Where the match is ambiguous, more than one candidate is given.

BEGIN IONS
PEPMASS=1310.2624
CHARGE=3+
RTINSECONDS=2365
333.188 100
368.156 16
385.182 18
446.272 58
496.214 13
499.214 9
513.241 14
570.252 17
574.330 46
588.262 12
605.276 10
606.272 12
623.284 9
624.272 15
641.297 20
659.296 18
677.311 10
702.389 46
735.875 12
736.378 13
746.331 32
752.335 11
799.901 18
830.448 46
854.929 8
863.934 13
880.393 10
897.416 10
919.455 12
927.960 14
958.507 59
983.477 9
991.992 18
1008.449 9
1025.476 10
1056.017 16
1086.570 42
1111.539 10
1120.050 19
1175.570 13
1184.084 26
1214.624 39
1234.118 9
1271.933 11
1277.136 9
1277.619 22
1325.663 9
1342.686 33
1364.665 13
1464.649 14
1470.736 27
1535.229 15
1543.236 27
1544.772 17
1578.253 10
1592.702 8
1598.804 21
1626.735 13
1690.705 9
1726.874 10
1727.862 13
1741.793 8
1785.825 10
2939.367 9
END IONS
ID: TASTSSAAS(ph)PSSSSSSVQQQQQQQQQQQQQQQLASR [favoured, 75%]; TASTSSAASPS(ph)SSSSSVQQQQQQQQQQQQQQQLASR [outside chance, 5%]; TASTSSAASPSS(ph)SSSSVQQQQQQQQQQQQQQQLASR [outside chance, 5%]; TASTSSAASPSSS(ph)SSSVQQQQQQQQQQQQQQQLASR [outside chance, 5%]
The doubt is over which residue is modified.
Assignments (best match): y3 333.188; y8 958.507; y4 446.272; y6 702.389; y5 574.330; y7 830.448; y9 1086.570; y10 1214.624; y11 1342.686; b9-H3PO4 746.331; y12 1470.736; y27++ 1543.236; y19++ 1184.084; y13 1598.804; y18++ 1120.050; y13++ 799.901; int QQQ 385.182; b8-H2O 659.296; y16++ 991.992; y17++ 1056.017; y15++ 927.960; b17-H3PO4 1464.649; int QQQQ 513.241; y28++ 1626.735; y19-NH3++ 1175.570; y12++ M+1 736.378; y14++ 863.934; y12++ 735.875; y15-NH3++ 919.455; b7-H2O 588.262; b7 606.272; b8 677.311; y14 1726.874; y18-NH3++ 1111.539; y21++ 1277.136; y11-NH3 1325.663; y16-NH3++ 983.477; b18-H3PO4 1592.702; y14-H2O++ 854.929

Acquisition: organism=Arabidopsis thaliana. Recorded for this sample: strain: Col-0; genotype: wild type; material: root; treatment: abscisic acid (ABA); dose: 50 µM; time: 0 min; extract: phosphopeptide enrichment (HAMMOC). Enzymatic digestion was performed using trypsin. How were the spectra acquired? On Q Exactive, using HCD.